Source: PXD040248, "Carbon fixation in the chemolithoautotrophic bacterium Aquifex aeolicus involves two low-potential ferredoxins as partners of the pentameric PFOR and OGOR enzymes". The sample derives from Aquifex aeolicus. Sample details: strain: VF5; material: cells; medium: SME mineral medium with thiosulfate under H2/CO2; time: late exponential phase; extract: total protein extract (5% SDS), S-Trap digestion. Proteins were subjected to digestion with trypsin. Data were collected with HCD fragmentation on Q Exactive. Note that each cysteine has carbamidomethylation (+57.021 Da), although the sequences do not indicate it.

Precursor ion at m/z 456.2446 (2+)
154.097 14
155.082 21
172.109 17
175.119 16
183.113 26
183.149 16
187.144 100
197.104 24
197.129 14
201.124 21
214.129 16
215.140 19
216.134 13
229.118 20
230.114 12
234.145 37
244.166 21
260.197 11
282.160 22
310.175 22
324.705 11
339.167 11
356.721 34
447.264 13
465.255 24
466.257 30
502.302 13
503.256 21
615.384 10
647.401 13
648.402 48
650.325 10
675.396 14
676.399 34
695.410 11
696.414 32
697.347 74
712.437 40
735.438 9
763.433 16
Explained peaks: none made
Leading candidate: unknown
Observed mass: 910.475 Da